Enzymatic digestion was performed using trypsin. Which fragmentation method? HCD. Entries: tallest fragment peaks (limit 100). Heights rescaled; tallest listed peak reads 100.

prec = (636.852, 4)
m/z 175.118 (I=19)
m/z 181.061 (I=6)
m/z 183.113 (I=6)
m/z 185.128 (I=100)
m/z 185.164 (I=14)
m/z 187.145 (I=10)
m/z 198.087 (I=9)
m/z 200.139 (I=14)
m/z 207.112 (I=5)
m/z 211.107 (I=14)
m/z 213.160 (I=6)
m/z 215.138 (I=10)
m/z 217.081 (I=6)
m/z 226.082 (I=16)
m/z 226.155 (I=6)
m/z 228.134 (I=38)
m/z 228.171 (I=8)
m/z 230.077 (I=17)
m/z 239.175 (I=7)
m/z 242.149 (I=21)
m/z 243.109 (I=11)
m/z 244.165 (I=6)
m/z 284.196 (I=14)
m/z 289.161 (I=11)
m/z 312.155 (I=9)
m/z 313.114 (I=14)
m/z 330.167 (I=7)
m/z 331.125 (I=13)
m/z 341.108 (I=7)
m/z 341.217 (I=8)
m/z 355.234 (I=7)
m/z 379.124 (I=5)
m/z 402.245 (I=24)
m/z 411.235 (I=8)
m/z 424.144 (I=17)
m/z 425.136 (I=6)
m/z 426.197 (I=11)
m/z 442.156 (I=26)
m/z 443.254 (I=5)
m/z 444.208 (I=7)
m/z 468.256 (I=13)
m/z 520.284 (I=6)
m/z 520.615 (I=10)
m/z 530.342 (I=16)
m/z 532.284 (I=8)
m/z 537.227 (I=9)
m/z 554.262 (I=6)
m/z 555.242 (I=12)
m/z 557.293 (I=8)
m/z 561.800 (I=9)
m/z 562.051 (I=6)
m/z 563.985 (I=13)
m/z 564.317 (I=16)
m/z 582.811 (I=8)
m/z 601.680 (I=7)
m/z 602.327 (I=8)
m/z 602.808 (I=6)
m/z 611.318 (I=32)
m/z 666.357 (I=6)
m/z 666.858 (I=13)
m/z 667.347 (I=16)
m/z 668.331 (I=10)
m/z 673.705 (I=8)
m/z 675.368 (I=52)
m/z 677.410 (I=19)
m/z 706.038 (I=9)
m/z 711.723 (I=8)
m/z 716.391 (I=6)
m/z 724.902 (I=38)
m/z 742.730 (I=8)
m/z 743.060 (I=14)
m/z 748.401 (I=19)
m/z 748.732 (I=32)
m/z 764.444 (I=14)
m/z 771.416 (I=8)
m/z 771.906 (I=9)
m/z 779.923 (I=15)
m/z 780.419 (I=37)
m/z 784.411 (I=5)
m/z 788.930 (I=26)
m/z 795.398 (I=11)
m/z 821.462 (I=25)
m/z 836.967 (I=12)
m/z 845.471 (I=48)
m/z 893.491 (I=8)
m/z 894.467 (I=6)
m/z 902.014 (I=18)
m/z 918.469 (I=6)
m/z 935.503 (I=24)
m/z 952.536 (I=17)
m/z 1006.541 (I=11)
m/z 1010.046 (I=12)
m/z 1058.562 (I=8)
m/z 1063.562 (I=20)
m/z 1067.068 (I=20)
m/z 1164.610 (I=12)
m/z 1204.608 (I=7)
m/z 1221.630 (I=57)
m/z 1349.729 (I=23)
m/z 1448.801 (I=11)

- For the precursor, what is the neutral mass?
  The value is 2543.379 Da, the product of (m/z − 1.00728) and 4.

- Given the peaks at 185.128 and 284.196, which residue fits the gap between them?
  Observed 99.068, residue mass 99.068, matched to valine (V).

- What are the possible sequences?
  ALVQNDTLLQVKGTGANGSFKLNR (almost certain, 99%)

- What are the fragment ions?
  185.128,b2
1221.630,y12
675.368,y13^2
845.471,y16^2
724.902,y14^2
228.134,internal VQ
780.419,y15-NH3^2
611.318,y12^2
788.930,y15^2
821.462,y7
935.503,y8
402.245,y3
1349.729,y13
242.149,internal LQ
1067.068,y20^2
1063.562,y10
677.410,y5
175.118,y1
902.014,y17^2
952.536,y18^2
230.077,internal ND
564.317,y16^3 isotope
530.342,y4
779.923,y15-H2O^2
313.114,internal NDT-H2O
200.139,internal VQ-CO
185.164,internal LV-CO
284.196,b3
764.444,y6
468.256,y8^2
563.985,y16^3
666.858,y13-NH3^2
331.125,internal NDT
836.967,y16-NH3^2
1010.046,y19^2
1164.610,y11
1006.541,y9
289.161,y2
1448.801,y14
243.109,internal QN
187.145,internal TL-CO
215.138,internal TL
312.155,internal DTL-H2O
1058.562,y20-NH3^2
532.284,y10^2
341.217,internal LVQ
411.235,y7^2
673.705,y19^3
711.723,y20^3
582.811,y11^2
228.171,internal VK
330.167,internal DTL
1204.608,y12-NH3
444.208,internal NDTL
355.234,internal LLQ
601.680,y17^3
213.160,internal LV
716.391,y14-NH3^2
666.357,y13-H2O^2
217.081,internal DT
602.808,y12-NH3^2
918.469,y8-NH3